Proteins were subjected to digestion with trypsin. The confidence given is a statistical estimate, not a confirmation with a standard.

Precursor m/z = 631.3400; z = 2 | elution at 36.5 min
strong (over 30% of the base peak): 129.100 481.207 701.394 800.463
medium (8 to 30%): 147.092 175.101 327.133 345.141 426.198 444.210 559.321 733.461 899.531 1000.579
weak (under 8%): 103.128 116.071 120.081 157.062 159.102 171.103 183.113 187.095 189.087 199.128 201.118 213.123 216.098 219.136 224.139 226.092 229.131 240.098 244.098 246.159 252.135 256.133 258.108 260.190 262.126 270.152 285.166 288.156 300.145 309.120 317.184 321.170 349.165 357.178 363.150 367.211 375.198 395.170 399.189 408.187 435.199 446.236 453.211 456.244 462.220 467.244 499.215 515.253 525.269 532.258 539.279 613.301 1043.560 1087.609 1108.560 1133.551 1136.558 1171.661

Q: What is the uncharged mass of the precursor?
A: Multiplying (m/z − 1.00728) by 2 gives a neutral mass of 1260.665 Da.

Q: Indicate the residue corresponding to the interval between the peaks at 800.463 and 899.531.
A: Delta = 99.068; match: valine (V) (residue mass 99.068).

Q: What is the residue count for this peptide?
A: Number of residues: 13.

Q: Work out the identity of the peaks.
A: 246.16: y2, 446.24: y4, 559.32: y5, 701.39: y7, 800.46: y8, 899.53: y9, 1000.58: y10, 1087.61: y11, 363.15: b4, 462.22: b5, 229.13: y2-NH3, 157.06: b2-H2O, 345.14: b4-H2O, 444.21: b5-H2O, 189.09: int(ST), 288.16: int(STV)

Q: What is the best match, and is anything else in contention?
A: SSSTVVAALEAAR
Assignment confidence: 99%